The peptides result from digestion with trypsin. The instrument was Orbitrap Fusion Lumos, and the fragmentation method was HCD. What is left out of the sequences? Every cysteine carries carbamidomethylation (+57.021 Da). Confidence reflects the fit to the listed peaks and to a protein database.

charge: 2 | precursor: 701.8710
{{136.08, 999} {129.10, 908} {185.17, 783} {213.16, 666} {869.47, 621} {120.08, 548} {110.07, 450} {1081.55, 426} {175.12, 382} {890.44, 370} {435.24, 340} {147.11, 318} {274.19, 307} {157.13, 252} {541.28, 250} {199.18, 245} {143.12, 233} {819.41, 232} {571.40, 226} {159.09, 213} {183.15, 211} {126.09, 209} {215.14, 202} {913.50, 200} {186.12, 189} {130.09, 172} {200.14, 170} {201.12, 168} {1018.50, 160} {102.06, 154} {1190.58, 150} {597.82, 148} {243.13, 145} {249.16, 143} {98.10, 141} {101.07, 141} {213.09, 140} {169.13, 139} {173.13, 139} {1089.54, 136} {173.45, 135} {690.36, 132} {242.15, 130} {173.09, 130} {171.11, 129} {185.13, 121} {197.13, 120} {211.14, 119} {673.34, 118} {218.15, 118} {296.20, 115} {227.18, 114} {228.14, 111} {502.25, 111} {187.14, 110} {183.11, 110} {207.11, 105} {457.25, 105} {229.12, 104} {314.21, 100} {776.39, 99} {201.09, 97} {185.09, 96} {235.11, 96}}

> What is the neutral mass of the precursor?
The neutral mass is 1401.727 Da, from (m/z − 1.00728) × 2.

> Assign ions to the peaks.
101.07 immonium Q
102.06 immonium E
175.12 y1
185.17 a2
213.16 b2
296.20 b3-H2O
314.21 b3
690.36 y6
819.41 y7
890.44 y8
1018.50 y9
1089.54 y10
1190.58 y11

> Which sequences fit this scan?
VLTAQAEAEAIMR
How sure: almost certain

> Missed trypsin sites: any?
None were missed.

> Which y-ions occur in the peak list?
y1, y6, y7, y8, y9, y10 and y11.

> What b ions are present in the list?
b2 and b3.